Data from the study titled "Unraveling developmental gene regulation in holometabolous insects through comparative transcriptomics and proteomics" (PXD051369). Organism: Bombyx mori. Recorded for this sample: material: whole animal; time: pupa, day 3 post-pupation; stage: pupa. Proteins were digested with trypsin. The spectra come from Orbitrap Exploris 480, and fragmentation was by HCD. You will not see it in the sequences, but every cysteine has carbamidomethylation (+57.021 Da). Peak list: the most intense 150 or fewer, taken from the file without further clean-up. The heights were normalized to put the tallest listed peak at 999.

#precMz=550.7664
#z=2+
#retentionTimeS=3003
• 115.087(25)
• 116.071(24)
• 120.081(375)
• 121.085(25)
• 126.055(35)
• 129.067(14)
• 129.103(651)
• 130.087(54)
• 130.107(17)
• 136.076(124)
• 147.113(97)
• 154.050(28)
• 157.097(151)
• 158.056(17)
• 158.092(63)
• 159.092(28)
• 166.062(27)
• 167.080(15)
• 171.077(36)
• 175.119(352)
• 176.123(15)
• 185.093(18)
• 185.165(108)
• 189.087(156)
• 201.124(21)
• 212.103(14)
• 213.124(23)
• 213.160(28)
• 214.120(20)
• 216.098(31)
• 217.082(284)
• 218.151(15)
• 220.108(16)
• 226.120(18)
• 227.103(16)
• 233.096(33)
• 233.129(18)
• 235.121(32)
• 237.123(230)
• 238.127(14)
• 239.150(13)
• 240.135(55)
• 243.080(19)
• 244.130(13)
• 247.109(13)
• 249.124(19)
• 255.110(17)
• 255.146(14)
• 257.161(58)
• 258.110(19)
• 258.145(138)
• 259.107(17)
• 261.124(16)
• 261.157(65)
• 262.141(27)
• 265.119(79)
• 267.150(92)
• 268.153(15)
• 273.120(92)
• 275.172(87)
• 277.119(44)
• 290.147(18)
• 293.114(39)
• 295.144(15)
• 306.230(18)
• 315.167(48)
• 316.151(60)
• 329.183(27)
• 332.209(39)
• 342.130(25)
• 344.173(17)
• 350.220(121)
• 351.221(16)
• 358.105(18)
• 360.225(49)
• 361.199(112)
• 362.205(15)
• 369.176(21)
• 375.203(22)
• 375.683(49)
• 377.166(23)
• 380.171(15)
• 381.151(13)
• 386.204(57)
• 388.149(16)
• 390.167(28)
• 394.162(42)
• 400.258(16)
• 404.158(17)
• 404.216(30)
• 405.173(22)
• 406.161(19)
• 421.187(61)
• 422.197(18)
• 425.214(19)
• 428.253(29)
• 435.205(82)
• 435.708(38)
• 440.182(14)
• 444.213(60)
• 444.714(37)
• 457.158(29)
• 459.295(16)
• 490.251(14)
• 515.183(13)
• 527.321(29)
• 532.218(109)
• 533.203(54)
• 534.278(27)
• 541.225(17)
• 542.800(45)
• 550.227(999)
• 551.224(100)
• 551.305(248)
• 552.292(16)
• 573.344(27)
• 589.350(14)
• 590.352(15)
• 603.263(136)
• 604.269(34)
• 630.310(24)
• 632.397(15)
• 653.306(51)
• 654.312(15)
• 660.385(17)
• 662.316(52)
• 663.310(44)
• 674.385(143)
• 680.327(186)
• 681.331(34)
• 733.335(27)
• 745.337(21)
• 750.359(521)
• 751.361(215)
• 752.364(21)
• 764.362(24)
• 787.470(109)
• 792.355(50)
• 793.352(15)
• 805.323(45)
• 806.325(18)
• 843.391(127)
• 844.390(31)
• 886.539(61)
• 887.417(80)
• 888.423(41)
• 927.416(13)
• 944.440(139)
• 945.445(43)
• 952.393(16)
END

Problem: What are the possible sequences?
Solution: GVTYEFEQK
Conf.: 0.99

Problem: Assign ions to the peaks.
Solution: 120.081 imm. F, 121.085 imm. F M+1, 129.103 a(2), 130.087 y(1)-NH3, 130.107 a(2) M+1, 136.076 imm. Y, 147.113 y(1), 157.097 b(2), 240.135 b(3)-H2O, 257.161 y(2)-H2O, 258.145 b(3), 275.172 y(2), 386.204 y(3)-H2O, 388.149 internal-EFE-H2O, 394.162 internal-TYE, 404.216 y(3), 406.161 internal-EFE, 422.197 y(6)++, 440.182 internal-YEF, 662.316 y(5)-H2O, 680.327 y(5), 681.331 y(5) M+1, 843.391 y(6), 844.390 y(6) M+1, 927.416 y(7)-NH3, 944.440 y(7), 945.445 y(7) M+1
Likely co-fragmented peptide: IVHPYEWR, charge 2, m/z 550.29; its peaks: 175.119 y(1), 213.160 b(2), 350.220 b(3), 361.199 y(2), 653.306 y(4), 750.359 y(5), 887.417 y(6)